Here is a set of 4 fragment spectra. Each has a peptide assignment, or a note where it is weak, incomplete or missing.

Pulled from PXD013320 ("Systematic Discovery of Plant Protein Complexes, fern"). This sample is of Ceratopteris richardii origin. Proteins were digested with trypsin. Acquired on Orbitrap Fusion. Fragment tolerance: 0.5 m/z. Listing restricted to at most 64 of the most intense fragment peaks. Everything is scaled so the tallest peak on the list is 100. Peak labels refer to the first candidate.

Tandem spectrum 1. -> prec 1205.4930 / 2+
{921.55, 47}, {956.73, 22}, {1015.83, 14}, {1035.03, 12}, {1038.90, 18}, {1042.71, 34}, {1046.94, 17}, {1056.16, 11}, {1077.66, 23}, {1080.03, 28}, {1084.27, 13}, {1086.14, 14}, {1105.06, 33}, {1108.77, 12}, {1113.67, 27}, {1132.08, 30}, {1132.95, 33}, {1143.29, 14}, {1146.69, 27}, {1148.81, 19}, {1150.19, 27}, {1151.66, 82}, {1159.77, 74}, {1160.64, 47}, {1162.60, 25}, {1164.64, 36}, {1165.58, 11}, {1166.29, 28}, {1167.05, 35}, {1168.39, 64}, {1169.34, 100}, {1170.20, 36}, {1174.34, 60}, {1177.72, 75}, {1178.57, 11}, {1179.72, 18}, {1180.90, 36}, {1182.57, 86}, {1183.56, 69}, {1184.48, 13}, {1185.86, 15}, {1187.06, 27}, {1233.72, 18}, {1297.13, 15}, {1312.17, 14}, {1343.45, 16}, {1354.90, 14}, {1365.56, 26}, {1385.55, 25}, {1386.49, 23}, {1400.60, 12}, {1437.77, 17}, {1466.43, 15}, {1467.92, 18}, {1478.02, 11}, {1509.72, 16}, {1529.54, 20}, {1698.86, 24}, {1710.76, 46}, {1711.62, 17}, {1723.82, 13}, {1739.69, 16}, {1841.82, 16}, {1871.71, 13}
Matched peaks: no ion series assigned
Best candidate: unassigned
Precursor neutral mass: 2408.971 Da

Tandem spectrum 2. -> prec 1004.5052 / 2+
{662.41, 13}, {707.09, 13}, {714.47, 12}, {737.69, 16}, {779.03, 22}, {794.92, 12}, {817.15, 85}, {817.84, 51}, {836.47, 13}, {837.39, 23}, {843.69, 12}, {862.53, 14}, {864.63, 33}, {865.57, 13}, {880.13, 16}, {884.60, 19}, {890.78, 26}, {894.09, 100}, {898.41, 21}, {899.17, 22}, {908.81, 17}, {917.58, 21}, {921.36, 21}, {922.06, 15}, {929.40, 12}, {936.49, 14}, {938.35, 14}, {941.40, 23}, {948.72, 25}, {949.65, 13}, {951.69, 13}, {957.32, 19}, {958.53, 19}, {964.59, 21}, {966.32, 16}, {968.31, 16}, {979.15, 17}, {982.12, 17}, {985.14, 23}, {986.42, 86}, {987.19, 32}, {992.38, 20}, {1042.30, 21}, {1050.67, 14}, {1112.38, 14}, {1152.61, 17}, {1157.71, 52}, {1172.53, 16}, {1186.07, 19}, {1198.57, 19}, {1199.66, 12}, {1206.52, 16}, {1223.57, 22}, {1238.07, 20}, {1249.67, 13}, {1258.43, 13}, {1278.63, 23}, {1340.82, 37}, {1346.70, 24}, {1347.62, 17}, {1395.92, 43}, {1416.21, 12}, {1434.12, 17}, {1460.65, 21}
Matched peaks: 662.41 is b6, 836.47 is y7, 941.40 is b9-NH3, 958.53 is b9, 1050.67 is y9, 1172.53 is b11, 1249.67 is y11, 1346.70 is y12, 1347.62 is y12 M+1, 1460.65 is y13
Best candidate: AAEEFNPQATLPNYLTTK
Assignment confidence: tentative, 60%
Lower-ranked matches: none in contention
Precursor neutral mass: 2006.996 Da

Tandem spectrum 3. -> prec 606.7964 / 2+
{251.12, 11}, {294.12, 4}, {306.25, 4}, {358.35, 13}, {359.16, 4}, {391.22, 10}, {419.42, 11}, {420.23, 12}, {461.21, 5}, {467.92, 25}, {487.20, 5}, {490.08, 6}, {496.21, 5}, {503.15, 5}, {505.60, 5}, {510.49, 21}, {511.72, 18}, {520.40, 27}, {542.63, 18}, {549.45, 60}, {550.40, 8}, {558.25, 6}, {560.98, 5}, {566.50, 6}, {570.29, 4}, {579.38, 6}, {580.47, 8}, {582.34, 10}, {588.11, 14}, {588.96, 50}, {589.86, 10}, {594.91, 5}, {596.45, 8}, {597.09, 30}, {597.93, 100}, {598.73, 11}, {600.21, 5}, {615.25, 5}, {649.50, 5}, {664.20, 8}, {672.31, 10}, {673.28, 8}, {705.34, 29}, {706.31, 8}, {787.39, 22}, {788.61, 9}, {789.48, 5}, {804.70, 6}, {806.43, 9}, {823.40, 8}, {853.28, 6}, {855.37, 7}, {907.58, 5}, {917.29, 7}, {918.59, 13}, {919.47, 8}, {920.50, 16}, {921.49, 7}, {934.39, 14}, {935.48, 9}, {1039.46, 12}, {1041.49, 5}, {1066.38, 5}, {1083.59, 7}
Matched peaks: 306.25 is b3, 391.22 is y3, 549.45 is y5, 550.40 is y5 M+1, 597.93 is prec-H2O²⁺, 664.20 is b7, 705.34 is y7, 706.31 is y7 M+1, 806.43 is y8, 907.58 is y9
Best candidate: FGTTTGVSATDR
Assignment confidence: leaning, 75%
Lower-ranked matches: none in contention
Precursor neutral mass: 1211.578 Da

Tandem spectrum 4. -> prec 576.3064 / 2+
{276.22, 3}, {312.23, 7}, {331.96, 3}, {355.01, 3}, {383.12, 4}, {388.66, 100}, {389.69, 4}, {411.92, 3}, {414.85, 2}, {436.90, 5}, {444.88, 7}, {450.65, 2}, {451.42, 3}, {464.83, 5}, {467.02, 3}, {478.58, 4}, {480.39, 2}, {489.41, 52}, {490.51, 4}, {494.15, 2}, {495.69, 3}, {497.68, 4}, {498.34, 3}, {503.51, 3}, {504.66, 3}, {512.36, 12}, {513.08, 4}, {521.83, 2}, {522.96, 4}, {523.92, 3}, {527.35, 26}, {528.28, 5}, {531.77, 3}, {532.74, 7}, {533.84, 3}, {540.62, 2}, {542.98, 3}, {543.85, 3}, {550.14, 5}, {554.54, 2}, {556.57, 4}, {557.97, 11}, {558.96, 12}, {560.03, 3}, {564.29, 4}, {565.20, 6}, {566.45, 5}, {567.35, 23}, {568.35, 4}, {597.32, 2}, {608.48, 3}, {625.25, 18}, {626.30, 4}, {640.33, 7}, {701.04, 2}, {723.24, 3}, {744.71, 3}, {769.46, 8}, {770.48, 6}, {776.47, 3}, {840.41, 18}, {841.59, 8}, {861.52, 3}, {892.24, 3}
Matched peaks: 383.12 is b4, 489.41 is y9²⁺, 494.15 is b5-H2O, 512.36 is b5, 527.35 is y5, 528.28 is y5 M+1, 567.35 is prec-H2O²⁺, 625.25 is b6, 626.30 is b6 M+1, 640.33 is y6, 769.46 is y7, 840.41 is y8, 841.59 is y8 M+1
Best candidate: SSHAEIPPSVK
Assignment confidence: confident, 98%
Lower-ranked matches: none in contention
Bonds covered: 5 of 10
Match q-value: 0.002
Protein: methylmalonate-semialdehyde dehydrogenase (CoA acylating) (KP509_19G023700, A0A8T2SKJ3)
Protein's organism: Ceratopteris richardii
Precursor neutral mass: 1150.598 Da